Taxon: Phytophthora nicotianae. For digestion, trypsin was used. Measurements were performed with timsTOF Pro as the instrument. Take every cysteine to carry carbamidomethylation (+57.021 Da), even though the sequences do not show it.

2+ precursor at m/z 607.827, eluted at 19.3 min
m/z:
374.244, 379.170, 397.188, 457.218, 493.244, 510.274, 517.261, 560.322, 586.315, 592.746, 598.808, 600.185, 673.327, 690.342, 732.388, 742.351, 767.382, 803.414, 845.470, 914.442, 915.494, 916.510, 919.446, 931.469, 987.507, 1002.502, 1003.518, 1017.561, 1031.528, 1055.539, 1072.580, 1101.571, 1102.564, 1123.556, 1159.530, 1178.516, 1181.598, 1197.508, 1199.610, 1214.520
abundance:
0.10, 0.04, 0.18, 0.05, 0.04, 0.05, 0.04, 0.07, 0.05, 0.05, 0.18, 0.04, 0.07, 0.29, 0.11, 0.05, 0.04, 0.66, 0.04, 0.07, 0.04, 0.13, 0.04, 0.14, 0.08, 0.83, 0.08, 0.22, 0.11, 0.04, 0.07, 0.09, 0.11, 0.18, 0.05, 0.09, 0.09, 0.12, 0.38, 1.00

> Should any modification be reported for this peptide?
None.

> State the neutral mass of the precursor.
1213.639 Da = 2 × (m/z − 1.00728).

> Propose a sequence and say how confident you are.
- LVAQGGEWINK	99%

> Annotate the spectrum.
ion	m/z
y_3	374.244
y_4	560.322
y_7	803.414
y_8	931.469
y_9	1002.502
y_10	1101.571
y_8-17	914.442
y_9-17(2+)	493.244